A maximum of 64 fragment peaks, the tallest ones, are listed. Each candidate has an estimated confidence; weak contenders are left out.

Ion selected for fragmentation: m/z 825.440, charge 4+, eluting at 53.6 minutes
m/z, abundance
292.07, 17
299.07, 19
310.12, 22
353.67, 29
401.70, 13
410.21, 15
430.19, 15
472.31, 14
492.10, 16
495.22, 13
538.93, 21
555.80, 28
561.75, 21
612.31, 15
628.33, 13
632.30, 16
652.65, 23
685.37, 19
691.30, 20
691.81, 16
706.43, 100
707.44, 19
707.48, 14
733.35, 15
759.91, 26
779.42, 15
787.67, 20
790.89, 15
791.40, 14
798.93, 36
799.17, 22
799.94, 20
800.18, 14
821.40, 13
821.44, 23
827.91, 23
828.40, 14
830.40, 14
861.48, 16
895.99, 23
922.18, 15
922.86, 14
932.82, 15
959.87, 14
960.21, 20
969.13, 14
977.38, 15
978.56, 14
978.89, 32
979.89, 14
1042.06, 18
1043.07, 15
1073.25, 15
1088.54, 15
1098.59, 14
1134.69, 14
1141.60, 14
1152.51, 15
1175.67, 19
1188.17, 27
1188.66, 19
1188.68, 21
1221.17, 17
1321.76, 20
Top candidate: AVGALGHLAAACSTDLFVELADHLLDRLPGPR
Confidence in the match: 0.30
Next best: something unlisted (0.70)
Assignments:
  299.07 b4
  561.75 b13^2+
  612.31 b14^2+
  861.48 b10
  1188.68 b24^2+

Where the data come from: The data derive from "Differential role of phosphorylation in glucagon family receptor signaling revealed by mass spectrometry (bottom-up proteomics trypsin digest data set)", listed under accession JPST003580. Sample: Homo sapiens. Recorded for this sample: strain: FreeStyle 293-F; material: cells; treatment: vehicle (DMSO); time: 10 min. Enzyme used for proteolysis: trypsin. The fragment scans are low resolution (about ±0.5 m/z).